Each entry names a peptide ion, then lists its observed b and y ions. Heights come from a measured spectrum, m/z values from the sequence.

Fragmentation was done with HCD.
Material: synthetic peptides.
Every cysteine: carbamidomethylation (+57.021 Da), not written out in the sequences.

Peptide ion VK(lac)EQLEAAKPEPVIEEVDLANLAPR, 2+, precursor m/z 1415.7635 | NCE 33
175.119: 25 "y1"
272.172: 43 "y2"
300.192: 59 "b2"
429.234: 44 "b3"
557.293: 28 "b4"
754.457: 100 "y7"
870.457: 35 "b7"
1535.843: 43 "y14"
1664.885: 29 "y15"
1761.938: 93 "y16"
1962.043: 27 "b17"

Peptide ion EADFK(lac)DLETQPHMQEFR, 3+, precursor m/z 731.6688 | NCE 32
175.119: 100 "y1"
201.087: 20 "b2"
290.148: 8 "y4 2+"
316.114: 14 "b3"
322.187: 21 "y2"
389.666: 5 "b6 2+"
424.198: 11 "y6 2+"
451.230: 5 "y3"
463.182: 1 "b4"
472.724: 28 "y7 2+"
536.753: 1 "y8 2+"
561.253: 3 "b9 2+"
579.289: 6 "y4"
587.277: 26 "y9 2+"
651.798: 7 "y10 2+"
663.298: 11 "b5"
708.340: 23 "y11 2+"
710.329: 12 "y5"
765.854: 11 "y12 2+"
778.325: 6 "b6"
847.388: 5 "y6"
865.912: 22 "y13 2+"
871.888: 6 "b14 2+"
936.409: 10 "b15 2+"
939.446: 1 "y14 2+"
944.441: 53 "y7"
1072.499: 11 "y8"
1173.547: 9 "y9"
1415.674: 3 "y11"

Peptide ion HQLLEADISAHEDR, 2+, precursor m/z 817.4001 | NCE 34
175.119: 51 "y1"
266.125: 98 "b2"
290.146: 21 "y2"
379.209: 34 "b3"
492.293: 18 "b4"
556.247: 13 "y4"
621.336: 10 "b5"
627.284: 8 "y5"
714.317: 20 "y6"
807.400: 8 "b7"
827.401: 52 "y7"
942.428: 28 "y8"
1013.465: 43 "y9"
1142.507: 49 "y10"
1255.591: 61 "y11"
1368.675: 100 "y12"
1496.734: 18 "y13"

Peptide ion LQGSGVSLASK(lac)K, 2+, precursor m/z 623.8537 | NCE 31
147.113: 14 "y1"
242.150: 62 "b2"
299.171: 14 "b3"
347.229: 13 "y2"
386.203: 1 "b4"
402.745: 1 "y7 2+"
431.256: 1 "y8 2+"
434.261: 29 "y3"
443.225: 1 "b5"
474.772: 1 "y9 2+"
505.298: 20 "y4"
542.293: 1 "b6"
567.312: 3 "y11 2+"
618.382: 12 "y5"
629.325: 1 "b7"
705.414: 42 "y6"
742.409: 2 "b8"
804.483: 5 "y7"
813.446: 1 "b9"
861.504: 20 "y8"
900.479: 1 "b10"
948.536: 13 "y9"
1005.557: 100 "y10"
1100.595: 1 "b11"
1133.616: 3 "y11"

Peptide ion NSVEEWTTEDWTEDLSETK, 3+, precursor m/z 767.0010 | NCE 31
147.113: 90 "y1"
202.082: 46 "b2"
248.160: 21 "y2"
289.163: 5 "y5 2+"
301.151: 70 "b3"
346.677: 9 "y6 2+"
377.203: 19 "y3"
430.193: 24 "b4"
464.235: 100 "y4"
577.319: 29 "y5"
692.346: 32 "y6"
821.389: 91 "y7"
922.436: 99 "y8"
1049.460: 2 "y17 2+"
1076.453: 9 "b9"
1108.516: 17 "y9"
1191.480: 2 "b10"
1223.543: 43 "y10"

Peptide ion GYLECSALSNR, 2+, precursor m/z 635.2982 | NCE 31
175.119: 45 "y1"
221.092: 80 "b2"
289.162: 12 "y2"
334.176: 28 "b3"
376.194: 45 "y3"
404.193: 10 "y7 2+"
463.219: 4 "b4"
489.278: 35 "y4"
525.256: 9 "y9 2+"
560.315: 21 "y5"
606.788: 2 "y10 2+"
623.249: 2 "b5"
647.347: 67 "y6"
710.281: 1 "b6"
781.319: 1 "b7"
807.378: 100 "y7"
894.403: 2 "b8"
936.420: 91 "y8"
1049.504: 25 "y9"
1095.478: 3 "b10"